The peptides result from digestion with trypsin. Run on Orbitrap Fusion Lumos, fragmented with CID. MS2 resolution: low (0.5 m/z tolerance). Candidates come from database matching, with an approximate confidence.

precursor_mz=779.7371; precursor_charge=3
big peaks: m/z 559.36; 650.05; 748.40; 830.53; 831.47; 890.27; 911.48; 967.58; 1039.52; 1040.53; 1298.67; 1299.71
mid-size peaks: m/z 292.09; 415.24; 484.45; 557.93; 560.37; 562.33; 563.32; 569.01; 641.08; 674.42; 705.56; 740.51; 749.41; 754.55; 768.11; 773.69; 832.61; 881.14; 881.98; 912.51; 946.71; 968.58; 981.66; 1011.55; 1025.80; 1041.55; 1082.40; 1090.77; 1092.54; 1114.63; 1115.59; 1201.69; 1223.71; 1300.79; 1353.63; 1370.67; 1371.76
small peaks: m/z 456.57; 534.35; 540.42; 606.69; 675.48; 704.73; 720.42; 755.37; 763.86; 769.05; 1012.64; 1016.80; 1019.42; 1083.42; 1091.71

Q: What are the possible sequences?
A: [+229.1629]-ANFWYQPSFHGVDLSALR [firm, 99%]

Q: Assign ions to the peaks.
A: 415.24 b2 | 484.45 y9^2 | 534.35 a3 | 557.93 y10^2 | 559.36 y5 | 560.37 y5 iso1 | 562.33 b3 | 563.32 b3 iso1 | 650.05 y12^2 | 674.42 y6 | 675.48 y6 iso1 | 720.42 a4 | 748.40 b4 | 749.41 b4 iso1 | 754.55 b10^2 | 830.53 y8 | 831.47 y8 iso1 | 890.27 b13^2 | 911.48 b5 | 912.51 b5 iso1 | 946.71 b14^2 | 967.58 y9 | 968.58 y9 iso1 | 1011.55 a6 | 1039.52 b6 | 1040.53 b6 iso1 | 1082.40 b17^2 | 1114.63 y10 | 1115.59 y10 iso1 | 1201.69 y11 | 1223.71 b8 | 1298.67 y12 | 1299.71 y12 iso1 | 1353.63 b9-17 | 1370.67 b9 | 1371.76 b9 iso1